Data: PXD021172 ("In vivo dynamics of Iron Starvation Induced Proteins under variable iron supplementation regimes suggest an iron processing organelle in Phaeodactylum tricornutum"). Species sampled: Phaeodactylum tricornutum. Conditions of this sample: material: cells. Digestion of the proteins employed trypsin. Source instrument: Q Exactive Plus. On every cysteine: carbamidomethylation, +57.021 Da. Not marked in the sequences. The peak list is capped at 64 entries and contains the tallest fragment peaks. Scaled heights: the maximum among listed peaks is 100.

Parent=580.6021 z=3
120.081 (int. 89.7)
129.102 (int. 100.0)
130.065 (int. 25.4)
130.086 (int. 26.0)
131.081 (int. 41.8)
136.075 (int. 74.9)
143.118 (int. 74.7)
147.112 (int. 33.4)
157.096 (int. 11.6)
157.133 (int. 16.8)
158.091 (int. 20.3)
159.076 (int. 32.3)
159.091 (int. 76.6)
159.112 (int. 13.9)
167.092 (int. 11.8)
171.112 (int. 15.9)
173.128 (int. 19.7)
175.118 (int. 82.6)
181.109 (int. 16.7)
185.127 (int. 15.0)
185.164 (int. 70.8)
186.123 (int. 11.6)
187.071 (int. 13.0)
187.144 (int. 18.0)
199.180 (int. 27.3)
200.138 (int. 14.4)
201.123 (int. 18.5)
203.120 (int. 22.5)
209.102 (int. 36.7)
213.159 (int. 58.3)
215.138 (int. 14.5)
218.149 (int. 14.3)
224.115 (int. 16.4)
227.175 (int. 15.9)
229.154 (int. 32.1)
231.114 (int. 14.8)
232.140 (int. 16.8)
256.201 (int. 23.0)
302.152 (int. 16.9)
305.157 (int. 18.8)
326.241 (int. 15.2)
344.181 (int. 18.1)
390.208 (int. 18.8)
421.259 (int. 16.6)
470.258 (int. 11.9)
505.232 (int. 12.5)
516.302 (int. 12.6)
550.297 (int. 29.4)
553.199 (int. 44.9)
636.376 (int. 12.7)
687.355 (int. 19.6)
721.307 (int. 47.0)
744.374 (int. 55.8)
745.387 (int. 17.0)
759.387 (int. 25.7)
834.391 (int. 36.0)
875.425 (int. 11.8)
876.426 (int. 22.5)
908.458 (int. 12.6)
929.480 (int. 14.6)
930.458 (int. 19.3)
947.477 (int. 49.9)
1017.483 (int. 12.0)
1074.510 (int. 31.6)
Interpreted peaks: 175.118 = y1 | 421.259 = y3 | 550.297 = y4 | 687.355 = y5 | 344.181 = y5 2+ | 744.374 = y6 | 930.458 = y7 | 1017.483 = y8 | 1074.510 = y9 | 209.102 = b2 | 553.199 = b5 | 158.091 = y1-NH3 | 181.109 = a2 | 120.081 = F immonium | 159.091 = W immonium
What it could be: {"HADDNLGSWGHEFVR": "99%"}
Formula: C76H106N24O24
Calculated mass: 1738.7812 Da
Share of listed intensity explained: 31%
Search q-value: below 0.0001
Taxon: Phaeodactylum tricornutum
Neutral mass: 1738.784 Da
Stretches of unproven order: H1-A2, D3-N5, F13-V14